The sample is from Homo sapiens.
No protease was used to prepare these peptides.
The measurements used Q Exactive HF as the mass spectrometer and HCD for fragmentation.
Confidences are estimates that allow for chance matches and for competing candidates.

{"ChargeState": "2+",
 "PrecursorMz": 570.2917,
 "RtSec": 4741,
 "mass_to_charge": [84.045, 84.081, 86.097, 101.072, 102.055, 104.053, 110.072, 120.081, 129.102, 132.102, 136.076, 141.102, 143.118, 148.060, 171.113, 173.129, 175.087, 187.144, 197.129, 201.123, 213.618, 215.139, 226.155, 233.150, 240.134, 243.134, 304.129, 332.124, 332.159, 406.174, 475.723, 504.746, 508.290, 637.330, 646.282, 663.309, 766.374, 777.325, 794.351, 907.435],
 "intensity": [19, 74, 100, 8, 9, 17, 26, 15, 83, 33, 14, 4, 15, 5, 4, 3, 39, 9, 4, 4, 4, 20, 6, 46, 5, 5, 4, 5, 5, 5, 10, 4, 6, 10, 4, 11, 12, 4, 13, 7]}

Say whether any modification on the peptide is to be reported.
No, none.

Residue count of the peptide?
9 residues in total.

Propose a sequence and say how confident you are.
KENYQMLTL [99%]

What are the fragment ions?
{"Imm-E-H2O": 84.05, "Imm-K-NH3": 84.08, "Imm-L/I": 86.10, "Imm-Q": 101.07, "Imm-E": 102.06, "Imm-M": 104.05, "y1": 132.10, "Imm-Y": 136.08, "y2-H2O": 215.14, "y2": 233.15, "b2-H2O": 240.13, "b5^2+": 332.16, "internal-NYQ": 406.17, "b8^2+": 504.75, "b5-NH3": 646.28, "b5": 663.31, "b6-NH3": 777.33, "b6": 794.35, "b7": 907.44}

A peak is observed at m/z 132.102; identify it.
The ion y1 gives the peak at m/z 132.102; it corresponds to the last residue (L), charge 1+.

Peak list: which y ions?
y1 and y2.

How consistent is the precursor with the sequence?
The m/z should be 570.2919 in theory, so the error is -0.3 ppm.